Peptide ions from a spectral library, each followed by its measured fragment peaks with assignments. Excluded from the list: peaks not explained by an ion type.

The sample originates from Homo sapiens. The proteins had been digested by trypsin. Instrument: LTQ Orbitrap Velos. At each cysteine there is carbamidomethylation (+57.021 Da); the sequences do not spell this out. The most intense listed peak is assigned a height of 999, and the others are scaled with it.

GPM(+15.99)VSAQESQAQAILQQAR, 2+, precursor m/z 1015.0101
	155.080 : 274 "b2"
	175.118 : 429 "y1"
	238.118 : 285 "b3-CH4SO"
	245.096 : 408 "internal PM(+15.99)"
	246.153 : 225 "y2"
	302.117 : 905 "b3"
	374.213 : 373 "y3"
	502.271 : 790 "y4"
	615.361 : 466 "y5"
	927.550 : 589 "y8"
	998.580 : 337 "y9"
	1213.658 : 999 "y11"
	1470.755 : 477 "y13"
	1471.749 : 834 "y13 M+1"
	1628.844 : 817 "y15"
Estimated confidence: 0.99